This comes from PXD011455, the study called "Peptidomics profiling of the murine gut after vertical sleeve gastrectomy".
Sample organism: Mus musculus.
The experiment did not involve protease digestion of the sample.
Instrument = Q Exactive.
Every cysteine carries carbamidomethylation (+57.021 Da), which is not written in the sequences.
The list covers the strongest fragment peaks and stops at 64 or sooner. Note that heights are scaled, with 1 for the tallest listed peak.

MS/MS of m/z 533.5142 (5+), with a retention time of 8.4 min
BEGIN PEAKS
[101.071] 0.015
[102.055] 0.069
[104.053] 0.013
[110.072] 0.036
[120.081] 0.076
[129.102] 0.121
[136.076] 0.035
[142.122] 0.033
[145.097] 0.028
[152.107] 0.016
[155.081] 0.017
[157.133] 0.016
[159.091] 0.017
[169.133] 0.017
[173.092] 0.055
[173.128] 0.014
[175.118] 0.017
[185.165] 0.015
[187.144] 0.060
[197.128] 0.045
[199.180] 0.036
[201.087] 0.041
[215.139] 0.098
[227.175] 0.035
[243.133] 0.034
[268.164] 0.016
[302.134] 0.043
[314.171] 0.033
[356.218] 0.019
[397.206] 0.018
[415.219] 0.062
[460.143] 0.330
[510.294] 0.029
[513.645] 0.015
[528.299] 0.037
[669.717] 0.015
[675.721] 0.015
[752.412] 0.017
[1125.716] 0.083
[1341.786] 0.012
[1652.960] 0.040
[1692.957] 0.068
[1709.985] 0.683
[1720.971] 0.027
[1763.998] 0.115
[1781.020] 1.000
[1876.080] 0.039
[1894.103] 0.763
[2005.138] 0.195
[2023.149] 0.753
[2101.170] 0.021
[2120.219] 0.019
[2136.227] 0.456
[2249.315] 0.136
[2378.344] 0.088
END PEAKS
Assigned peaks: 175.118 -> y1+; 1125.716 -> y9+; 513.645 -> y13+++; 1652.960 -> y14+; 1709.985 -> y15+; 1781.020 -> y16+; 1894.103 -> y17+; 2023.149 -> y18+; 2136.227 -> y19+; 2249.315 -> y20+; 2378.344 -> y21+; 215.139 -> b2+; 415.219 -> b4+; 528.299 -> b5+; 1692.957 -> y15-NH3+; 1763.998 -> y16-NH3+; 1876.080 -> y17-H2O+; 2005.138 -> y18-H2O+; 197.128 -> b2-H2O+; 268.164 -> b3-H2O+; 397.206 -> b4-H2O+; 510.294 -> b5-H2O+; 752.412 -> b7-H2O+; 187.144 -> a2+; 145.097 -> int TA-CO; 155.081 -> int TA-H2O; 173.092 -> int TA; 199.180 -> int IL-CO; 201.087 -> int AE; 227.175 -> int IL; 243.133 -> int EI; 302.134 -> int TAE; 314.171 -> int AEI; 356.218 -> int EIL; 102.055 -> Imm-E
Call: LTAEILELAGNAARDNKKTRIIPR (almost certain)
PTMs: none
Monoisotopic mass: 2662.5242 Da
Intensity explained: 86%